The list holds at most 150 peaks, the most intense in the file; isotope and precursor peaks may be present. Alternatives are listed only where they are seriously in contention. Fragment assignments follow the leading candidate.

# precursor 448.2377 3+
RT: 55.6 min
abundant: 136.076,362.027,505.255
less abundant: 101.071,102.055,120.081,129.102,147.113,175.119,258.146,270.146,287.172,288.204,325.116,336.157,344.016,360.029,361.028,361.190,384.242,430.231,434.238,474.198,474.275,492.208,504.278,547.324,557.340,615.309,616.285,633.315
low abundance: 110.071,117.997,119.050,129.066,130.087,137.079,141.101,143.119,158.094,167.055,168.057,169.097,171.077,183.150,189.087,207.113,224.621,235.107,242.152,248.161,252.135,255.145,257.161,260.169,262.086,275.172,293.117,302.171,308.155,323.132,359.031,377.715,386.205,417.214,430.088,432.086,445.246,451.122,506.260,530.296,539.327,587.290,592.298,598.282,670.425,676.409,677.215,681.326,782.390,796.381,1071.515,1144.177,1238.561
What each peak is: 147.113 (y1 +K) | 275.172 (y2 +Q) | 504.278 (y4 +TQ) | 633.315 (y5 +E) | 796.381 (y6 +Y) | 287.172 (b2 +TK[Carbamidomethyl]) | 434.238 (b3 +F) | 547.324 (b4 +I) | 129.102 (y1-18) | 130.087 (y1-17) | 257.161 (y2-18) | 258.146 (y2-17) | 386.205 (y3-17) | 615.309 (y5-18) | 616.285 (y5-17) | 308.155 (y5-18^2+) | 270.146 (b2-17) | 417.214 (b3-17) | 530.296 (b4-17) | 101.071 (imm. Q) | 102.055 (imm. E) | 120.081 (imm. F) | 136.076 (imm. Y) | 137.079 (imm. Y 13C)
Top hit: TK[Carbamidomethyl]FIYETQQK (confidence 70%) or [Carbamidomethyl]-TKFIYETQQK (confidence 5%)
Measured neutral mass: 1341.691 Da

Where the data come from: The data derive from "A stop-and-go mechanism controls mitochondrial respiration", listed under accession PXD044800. The specimen is from Saccharomyces cerevisiae. Cleavage enzyme: trypsin. Note that the instrument was Orbitrap Exploris 480.